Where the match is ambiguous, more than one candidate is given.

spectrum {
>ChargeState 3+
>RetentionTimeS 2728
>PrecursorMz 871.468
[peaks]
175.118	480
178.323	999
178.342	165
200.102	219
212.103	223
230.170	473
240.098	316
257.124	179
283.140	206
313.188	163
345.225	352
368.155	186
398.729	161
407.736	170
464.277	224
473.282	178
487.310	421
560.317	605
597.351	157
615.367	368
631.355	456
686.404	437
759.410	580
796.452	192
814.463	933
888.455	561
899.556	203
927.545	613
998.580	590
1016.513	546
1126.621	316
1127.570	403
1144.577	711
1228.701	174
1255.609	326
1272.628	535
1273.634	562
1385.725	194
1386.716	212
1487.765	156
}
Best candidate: EK[TMT6plex]QAQLAQTLQQQEQASQGLR
How sure: near certain, 98%
Competing matches: none close
Modified residues: a TMT 6/10/11-plex tag on K2 | Formula: C106[13C]4H187N34[15N]O38 | Calculated monoisotopic mass: 2611.3881 Da | Intensity explained: 79% | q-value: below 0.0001 | Source protein: Nuclear mitotic apparatus protein 1 (NUMA1, Q14980) | Position in protein: 530-550 | Taxon: Homo sapiens
Annotation: 175.118 is y1, 200.102 is QA internal, 230.170 is intact tag, 257.124 is QQ internal, 313.188 is AQL internal, 345.225 is y3, 398.729 is b5-H2O++, 407.736 is b5++, 464.277 is b6++, 473.282 is y4, 487.310 is b2, 560.317 is y5, 597.351 is b3-H2O, 615.367 is b3, 631.355 is y6, 686.404 is b4, 759.410 is y7, 796.452 is b5-H2O, 814.463 is b5, 888.455 is y8, 899.556 is a6, 927.545 is b6, 998.580 is b7, 1016.513 is y9, 1144.577 is y10, 1255.609 is y11-NH3, 1272.628 is y11, 1273.634 is y11 iso1, 1385.725 is y12, 1386.716 is y12 iso1

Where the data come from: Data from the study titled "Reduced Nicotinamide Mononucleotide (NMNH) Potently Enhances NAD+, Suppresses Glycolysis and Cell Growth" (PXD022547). Sample from Homo sapiens. The sample: material: cultured cells. The digest was prepared with trypsin. Mass spectrometer: Orbitrap Fusion Lumos. Fragmentation method: HCD.